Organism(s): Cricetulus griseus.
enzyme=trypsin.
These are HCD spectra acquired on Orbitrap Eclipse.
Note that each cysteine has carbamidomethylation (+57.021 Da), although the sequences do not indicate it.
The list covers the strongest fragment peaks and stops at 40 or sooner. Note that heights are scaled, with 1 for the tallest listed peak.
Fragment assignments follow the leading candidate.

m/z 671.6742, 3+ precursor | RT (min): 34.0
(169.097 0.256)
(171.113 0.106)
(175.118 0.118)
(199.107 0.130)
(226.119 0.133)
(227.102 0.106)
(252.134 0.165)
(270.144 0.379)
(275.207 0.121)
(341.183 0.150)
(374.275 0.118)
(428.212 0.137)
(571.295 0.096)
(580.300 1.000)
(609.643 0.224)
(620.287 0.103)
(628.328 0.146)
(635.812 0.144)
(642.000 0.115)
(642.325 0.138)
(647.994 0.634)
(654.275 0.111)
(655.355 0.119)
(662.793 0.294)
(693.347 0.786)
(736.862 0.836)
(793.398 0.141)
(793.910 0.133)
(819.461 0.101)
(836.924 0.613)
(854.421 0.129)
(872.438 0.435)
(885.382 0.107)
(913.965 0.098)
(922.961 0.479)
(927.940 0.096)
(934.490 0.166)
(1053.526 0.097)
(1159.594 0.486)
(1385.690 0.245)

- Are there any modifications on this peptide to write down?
  No.

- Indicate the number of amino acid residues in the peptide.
  Peptide length = 19 residues.

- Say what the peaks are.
  169.097 is b2+ | 171.113 is internal-PT-CO | 199.107 is internal-PT | 226.119 is internal-PQ | 227.102 is internal-PE | 252.134 is b3-H2O+ | 270.144 is b3+ | 275.207 is y2+ | 341.183 is b4+ | 374.275 is y3+ | 428.212 is b5+ | 571.295 is y10-H2O++ | 580.300 is y10++ | 628.328 is b7+ | 635.812 is y11-H2O++ | 647.994 is y18+++ | 654.275 is internal-PEPQDS | 693.347 is y12++ | 736.862 is y13++ | 793.398 is y14++ | 819.461 is y7+ | 836.924 is y15++ | 854.421 is b9+ | 872.438 is y16++ | 913.965 is y17-H2O++ | 922.961 is y17++ | 934.490 is y8+ | 1159.594 is y10+ | 1385.690 is y12+

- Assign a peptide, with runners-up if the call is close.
  APTASLSPEPQDSKDDVKK (prob. 99%)